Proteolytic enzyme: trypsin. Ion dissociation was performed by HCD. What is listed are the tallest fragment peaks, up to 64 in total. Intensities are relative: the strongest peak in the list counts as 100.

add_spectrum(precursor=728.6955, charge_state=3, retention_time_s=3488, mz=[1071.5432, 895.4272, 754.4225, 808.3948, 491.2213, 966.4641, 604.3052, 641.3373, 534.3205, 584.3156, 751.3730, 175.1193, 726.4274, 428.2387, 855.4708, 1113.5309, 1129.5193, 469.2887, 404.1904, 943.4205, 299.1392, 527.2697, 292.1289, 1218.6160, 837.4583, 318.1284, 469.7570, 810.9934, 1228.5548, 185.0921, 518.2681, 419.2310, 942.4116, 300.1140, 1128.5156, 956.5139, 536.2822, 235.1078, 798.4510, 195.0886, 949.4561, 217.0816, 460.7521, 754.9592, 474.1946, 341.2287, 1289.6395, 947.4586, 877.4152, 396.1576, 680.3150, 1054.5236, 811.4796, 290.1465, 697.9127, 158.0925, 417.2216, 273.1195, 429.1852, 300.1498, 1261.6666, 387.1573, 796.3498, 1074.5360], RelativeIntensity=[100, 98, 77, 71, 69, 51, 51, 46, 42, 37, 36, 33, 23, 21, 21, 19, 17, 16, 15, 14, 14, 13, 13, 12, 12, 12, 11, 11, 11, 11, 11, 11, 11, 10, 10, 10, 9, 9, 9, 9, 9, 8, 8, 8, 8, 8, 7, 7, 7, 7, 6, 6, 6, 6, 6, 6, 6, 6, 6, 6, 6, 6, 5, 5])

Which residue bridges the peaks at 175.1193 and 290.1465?
Peak-to-peak difference 115.0272; matches aspartate (D), residue mass 115.0269.

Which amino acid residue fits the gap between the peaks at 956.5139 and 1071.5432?
Measured gap 115.0293 versus residue mass 115.0269: a match to aspartate (D).

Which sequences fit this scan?
- RALQDGLTTDFASGFISNDR [secure]

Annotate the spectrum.
y_1-NH3 158.0925; y_1 175.1193; TD internal 217.0816; y_2-NH3 273.1195; y_2 290.1465; SGF internal 292.1289; TTD internal 318.1284; b_3 341.2287; y_3 404.1904; b_8-H2O^2 419.2310; b_8^2 428.2387; b_4 469.2887; b_9-H2O^2 469.7570; y_4-NH3 474.1946; y_4 491.2213; b_10-H2O^2 527.2697; b_5 584.3156; y_5 604.3052; b_6 641.3373; a_7 726.4274; y_6 751.3730; b_7 754.4225; y_7 808.3948; b_8-H2O 837.4583; b_8 855.4708; y_8-H2O 877.4152; y_8 895.4272; b_9 956.5139; y_9 966.4641; b_10-NH3 1054.5236; b_10 1071.5432; y_10 1113.5309; b_11 1218.6160; y_11 1228.5548; b_12 1289.6395

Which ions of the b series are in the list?
b3, b4, b5, b6, b7, b8, b9, b10, b11 and b12.

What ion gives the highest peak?
m/z 1071.5432 is assigned as b_10, that is, the first 10 residues (RALQDGLTTD), charge 1+.

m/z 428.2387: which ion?
You are looking at b_8^2 at m/z 428.2387, which corresponds to the first 8 residues (RALQDGLT), charge 2+.

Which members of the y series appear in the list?
y1, y2, y3, y4, y5, y6, y7, y8, y9, y10 and y11.